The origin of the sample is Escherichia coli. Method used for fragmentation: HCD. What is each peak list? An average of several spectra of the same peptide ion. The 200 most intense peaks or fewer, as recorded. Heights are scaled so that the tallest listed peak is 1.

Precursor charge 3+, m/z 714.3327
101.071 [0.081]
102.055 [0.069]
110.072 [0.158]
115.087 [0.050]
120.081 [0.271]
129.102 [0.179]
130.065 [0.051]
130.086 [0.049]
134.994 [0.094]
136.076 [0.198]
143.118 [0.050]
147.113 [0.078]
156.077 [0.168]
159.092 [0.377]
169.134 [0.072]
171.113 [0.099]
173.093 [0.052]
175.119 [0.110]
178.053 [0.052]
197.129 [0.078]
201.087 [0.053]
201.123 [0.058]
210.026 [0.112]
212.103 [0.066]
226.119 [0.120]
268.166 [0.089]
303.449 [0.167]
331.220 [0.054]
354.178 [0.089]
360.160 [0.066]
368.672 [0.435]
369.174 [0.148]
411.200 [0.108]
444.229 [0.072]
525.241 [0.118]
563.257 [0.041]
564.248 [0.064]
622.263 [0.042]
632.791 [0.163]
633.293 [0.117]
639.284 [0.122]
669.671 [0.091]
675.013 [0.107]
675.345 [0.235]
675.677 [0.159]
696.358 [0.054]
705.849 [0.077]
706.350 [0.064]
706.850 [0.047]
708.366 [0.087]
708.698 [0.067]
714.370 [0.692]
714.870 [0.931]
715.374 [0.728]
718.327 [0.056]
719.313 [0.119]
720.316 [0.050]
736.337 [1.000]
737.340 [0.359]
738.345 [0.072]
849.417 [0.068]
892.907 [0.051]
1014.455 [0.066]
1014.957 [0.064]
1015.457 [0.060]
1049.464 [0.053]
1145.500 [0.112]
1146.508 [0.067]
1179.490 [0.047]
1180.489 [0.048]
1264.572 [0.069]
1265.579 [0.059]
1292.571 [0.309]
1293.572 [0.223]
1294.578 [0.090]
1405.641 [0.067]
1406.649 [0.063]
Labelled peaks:
736.337,y7
368.672,y7++
159.092,immonium W
737.340,y7 iso1
1292.571,b11
120.081,immonium F
1293.572,b11 iso1
136.076,immonium Y
156.077,y1
110.072,immonium H
369.174,y7++ iso1
639.284,y6
719.313,y7-NH3
525.241,y5
1145.500,b10
411.200,y4
171.113,b2
1294.578,b11 iso2
354.178,y3
101.071,immonium Q
444.229,b4
738.345,y7 iso2
1264.572,a11
849.417,y8
1146.508,b10 iso1
212.103,internal PN
1014.455,y18++
360.160,y7-NH3++
1014.957,y18++ iso1
564.248,b10-H2O++
1015.457,y18++ iso2
1265.579,a11 iso1
718.327,b6-NH3
892.907,y16++
720.316,y7-NH3 iso1
143.118,a2
622.263,y6-NH3
Suggested sequence: LGWSQYHDTGFIPNNGPTH (99%)
Chemical formula: C97H133N27O29 | Monoisotopic mass: 2139.9763 Da | Order not shown by the fragments: Q5-G10, P17-T18